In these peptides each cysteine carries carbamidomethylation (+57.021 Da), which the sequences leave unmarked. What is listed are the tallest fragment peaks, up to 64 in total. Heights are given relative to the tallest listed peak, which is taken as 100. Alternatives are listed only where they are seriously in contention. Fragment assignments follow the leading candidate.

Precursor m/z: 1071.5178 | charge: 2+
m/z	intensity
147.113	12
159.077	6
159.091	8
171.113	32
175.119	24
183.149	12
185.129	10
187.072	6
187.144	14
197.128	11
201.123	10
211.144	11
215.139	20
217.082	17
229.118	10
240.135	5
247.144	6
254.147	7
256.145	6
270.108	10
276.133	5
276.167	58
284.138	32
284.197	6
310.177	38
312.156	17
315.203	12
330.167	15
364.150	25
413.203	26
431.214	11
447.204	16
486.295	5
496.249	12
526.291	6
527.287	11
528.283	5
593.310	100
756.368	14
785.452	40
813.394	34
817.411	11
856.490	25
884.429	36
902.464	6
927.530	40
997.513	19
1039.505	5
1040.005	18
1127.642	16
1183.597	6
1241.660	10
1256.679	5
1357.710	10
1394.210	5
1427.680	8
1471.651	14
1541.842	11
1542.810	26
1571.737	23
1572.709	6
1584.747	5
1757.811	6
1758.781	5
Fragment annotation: y1 = 147.113 | y2 = 310.177 | y3 = 496.249 | y4 = 593.310 | y5 = 756.368 | y6 = 813.394 | y7 = 884.429 | y8 = 997.513 | y9 = 1183.597 | y11 = 1427.680 | y13 = 1571.737 | b2 = 171.113 | b3 = 284.197 | internal YPW = 447.204 | immonium W = 159.091
Proposed peptides:
1. VALTGEGSDEWLAGYPWYK (confidence 99%)
Mods: none
Elemental formula: C101H140N22O30
Monoisotopic mass: 2141.0106 Da
Error: +4.9 ppm
Explained intensity: 35%
Bonds covered: 13 of 18
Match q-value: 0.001
Measured neutral mass: 2141.021 Da
Residues the ladder does not order: V1-A2, T4-E6, G7-S8, D9-E10

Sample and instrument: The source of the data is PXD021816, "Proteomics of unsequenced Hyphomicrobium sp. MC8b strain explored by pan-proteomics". organism=Hyphomicrobium sp. MC8b. Sample conditions: strain: MC8b; material: cells; medium: mineral minimal medium; time: exponential phase; genome: PRJEB40967. Enzyme: trypsin. Source instrument: Q Exactive HF.